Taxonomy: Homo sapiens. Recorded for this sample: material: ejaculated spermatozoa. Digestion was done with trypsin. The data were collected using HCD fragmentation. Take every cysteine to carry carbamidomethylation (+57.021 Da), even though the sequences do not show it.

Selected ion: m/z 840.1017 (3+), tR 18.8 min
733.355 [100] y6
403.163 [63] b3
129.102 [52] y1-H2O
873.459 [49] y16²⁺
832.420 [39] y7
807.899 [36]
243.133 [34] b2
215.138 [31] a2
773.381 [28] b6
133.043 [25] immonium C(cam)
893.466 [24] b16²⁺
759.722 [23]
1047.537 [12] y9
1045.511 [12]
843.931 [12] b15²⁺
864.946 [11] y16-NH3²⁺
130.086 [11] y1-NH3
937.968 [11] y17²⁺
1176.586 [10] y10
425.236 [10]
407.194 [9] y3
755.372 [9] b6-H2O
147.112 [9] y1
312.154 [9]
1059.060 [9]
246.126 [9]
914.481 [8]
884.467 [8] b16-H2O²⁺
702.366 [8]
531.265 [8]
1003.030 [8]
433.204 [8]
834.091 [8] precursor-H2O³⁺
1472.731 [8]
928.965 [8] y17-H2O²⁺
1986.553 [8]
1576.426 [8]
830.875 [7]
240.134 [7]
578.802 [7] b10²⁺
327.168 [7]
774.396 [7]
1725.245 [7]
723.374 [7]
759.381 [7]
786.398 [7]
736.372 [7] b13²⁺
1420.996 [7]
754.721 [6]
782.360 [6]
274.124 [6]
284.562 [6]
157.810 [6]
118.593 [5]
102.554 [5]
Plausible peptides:
1) LECLKEPGKTSVESKVPTQMEK, 0.99
Formula: C107H184N28O37S2
Precursor mass error: +0.6 ppm
Matched intensity: 68%
Backbone bonds with an ion: 11 of 21
Source protein: Calcium-binding tyrosine phosphorylation-regulated protein (CABYR, O75952)
Location: 80-101
Precursor neutral mass: 2517.283 Da
Order not shown by the fragments: L1-E2, L4-K5, P7-T10, S11-V12, S14-K15, P17-Q19, M20-E21